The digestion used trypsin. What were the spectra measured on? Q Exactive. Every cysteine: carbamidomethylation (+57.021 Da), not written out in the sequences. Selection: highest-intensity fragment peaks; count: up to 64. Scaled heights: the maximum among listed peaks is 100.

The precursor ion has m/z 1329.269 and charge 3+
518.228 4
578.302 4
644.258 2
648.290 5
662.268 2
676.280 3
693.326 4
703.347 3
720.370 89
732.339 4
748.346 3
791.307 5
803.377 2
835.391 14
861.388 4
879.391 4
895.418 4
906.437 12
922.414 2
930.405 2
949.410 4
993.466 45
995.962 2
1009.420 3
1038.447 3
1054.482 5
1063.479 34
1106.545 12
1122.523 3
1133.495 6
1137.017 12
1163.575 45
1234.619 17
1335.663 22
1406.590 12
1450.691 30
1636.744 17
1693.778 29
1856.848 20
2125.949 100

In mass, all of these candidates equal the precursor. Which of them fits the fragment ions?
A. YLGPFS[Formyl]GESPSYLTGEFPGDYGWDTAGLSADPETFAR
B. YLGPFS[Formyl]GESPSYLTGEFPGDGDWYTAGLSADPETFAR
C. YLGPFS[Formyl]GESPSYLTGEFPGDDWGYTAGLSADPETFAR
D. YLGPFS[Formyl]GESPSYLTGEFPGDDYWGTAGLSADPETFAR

A
Matched ions (b and y): 18 for A, 15 for B, 15 for C and 15 for D.

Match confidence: highly likely
What each peak is:
578.302 b5
693.326 b6
703.347 y6-NH3
720.370 y6
732.339 b7-H2O
835.391 y7
861.388 b8-H2O
879.391 b8
906.437 y8
993.466 y9
1054.482 y20-H2O^2
1063.479 b10
1106.545 y10
1137.017 y21^2
1163.575 y11
1234.619 y12
1335.663 y13
1450.691 y14
1636.744 y15
1693.778 y16
1856.848 y17
2125.949 y20